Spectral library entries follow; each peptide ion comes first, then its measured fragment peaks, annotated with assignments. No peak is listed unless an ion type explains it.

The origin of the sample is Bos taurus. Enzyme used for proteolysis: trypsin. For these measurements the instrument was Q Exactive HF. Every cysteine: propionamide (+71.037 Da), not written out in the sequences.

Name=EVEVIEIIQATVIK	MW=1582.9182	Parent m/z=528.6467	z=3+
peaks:
659.406 = 1.000 <y6>;
642.384 = 0.566 <y6-NH3>;
201.124 = 0.551 <a2>;
531.352 = 0.541 <y5>;
772.495 = 0.509 <y7>;
243.134 = 0.486 <int IE>;
439.219 = 0.449 <b4-H2O>;
147.113 = 0.377 <y1>;
129.102 = 0.371 <y1-H2O>;
229.119 = 0.348 <b2>;
457.229 = 0.338 <b4>;
211.109 = 0.320 <b2-H2O>;
340.150 = 0.319 <b3-H2O>;
471.245 = 0.308 <int EVIE>;
699.350 = 0.284 <b6>;
260.197 = 0.277 <y2>;
342.202 = 0.259 <int EVI>;
358.160 = 0.252 <b3>;
359.265 = 0.237 <y3>;
552.308 = 0.189 <b5-H2O>;
324.191 = 0.185 <int EVI-H2O>;
570.313 = 0.176 <b5>;
321.203 = 0.164 <y6-H2O^2>;
242.151 = 0.162 <int IQ>;
885.563 = 0.158 <y8>;
215.139 = 0.124 <int IE-CO>
Confidence: high

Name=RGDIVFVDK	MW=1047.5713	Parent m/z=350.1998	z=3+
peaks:
120.081 = 1.000 <Imm-F>;
86.097 = 0.603 <Imm-L/I>;
147.113 = 0.602 <y1>;
329.156 = 0.382 <b3>;
442.240 = 0.321 <b4>;
129.102 = 0.306 <y1-H2O>;
84.081 = 0.229 <Imm-K-NH3>;
130.086 = 0.206 <y1-NH3>;
262.140 = 0.187 <y2>;
508.274 = 0.134 <y4>;
219.149 = 0.120 <int VF-CO>;
361.206 = 0.076 <y3>;
247.143 = 0.053 <int VF>;
541.306 = 0.049 <b5>;
311.140 = 0.035 <b3-H2O>;
513.312 = 0.034 <a5>
Confidence: fairly high